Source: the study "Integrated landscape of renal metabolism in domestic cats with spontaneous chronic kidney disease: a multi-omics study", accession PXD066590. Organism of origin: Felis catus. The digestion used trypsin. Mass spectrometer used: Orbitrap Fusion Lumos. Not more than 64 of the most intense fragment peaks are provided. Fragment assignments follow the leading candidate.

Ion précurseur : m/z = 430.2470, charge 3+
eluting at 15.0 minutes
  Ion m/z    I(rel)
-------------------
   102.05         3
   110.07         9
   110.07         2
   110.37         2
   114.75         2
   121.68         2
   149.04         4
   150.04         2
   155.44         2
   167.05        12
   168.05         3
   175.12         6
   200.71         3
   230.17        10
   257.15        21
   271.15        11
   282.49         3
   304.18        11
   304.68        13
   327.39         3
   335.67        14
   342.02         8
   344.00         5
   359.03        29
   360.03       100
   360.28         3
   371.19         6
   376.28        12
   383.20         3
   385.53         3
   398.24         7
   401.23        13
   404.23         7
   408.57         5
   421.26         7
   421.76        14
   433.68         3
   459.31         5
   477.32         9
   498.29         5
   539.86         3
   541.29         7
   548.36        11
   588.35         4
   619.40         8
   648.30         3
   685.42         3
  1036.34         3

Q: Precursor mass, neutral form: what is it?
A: The m/z less the proton mass (1.00728), all multiplied by 3, is 1287.719 Da.

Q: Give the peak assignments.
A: 376.28 -> y1, 477.32 -> y2, 548.36 -> y3, 619.40 -> y4, 404.23 -> b2, 541.29 -> b3, 271.15 -> b3²⁺, 335.67 -> b4²⁺, 371.19 -> b5²⁺, 459.31 -> y2-H2O, 102.05 -> imm E, 110.07 -> imm H, 230.17 -> whole tag

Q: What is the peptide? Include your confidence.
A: (tmt)-SSHEAATK(tmt)
P(correct): 99%